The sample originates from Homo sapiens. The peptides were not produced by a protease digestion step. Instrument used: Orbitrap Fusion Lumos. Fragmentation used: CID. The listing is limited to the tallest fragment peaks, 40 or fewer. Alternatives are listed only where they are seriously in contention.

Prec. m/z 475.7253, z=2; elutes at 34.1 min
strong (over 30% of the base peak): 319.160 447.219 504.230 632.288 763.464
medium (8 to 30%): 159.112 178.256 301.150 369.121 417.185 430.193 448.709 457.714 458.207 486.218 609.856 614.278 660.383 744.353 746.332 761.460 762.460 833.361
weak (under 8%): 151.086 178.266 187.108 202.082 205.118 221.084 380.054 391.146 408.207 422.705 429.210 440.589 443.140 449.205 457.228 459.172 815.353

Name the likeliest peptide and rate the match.
1. TSSDIQNSV (confident, 99%)

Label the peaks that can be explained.
205.118 y2
319.160 y3
447.219 y4
391.146 b4
504.230 b5
632.288 b6
746.332 b7
833.361 b8
187.108 y2-H2O
301.150 y3-H2O
429.210 y4-H2O
430.193 y4-NH3
744.353 y7-H2O
486.218 b5-H2O
614.278 b6-H2O
815.353 b8-H2O
202.082 internal NS

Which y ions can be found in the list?
y2, y3 and y4.

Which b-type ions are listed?
b4, b5, b6, b7 and b8.

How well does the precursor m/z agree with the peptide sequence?
Calc. m/z 475.7249, error +0.8 ppm.

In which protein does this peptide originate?
Probable JmjC domain-containing histone demethylation protein 2C (JMJD1C, Q15652), residues 1590 to 1598.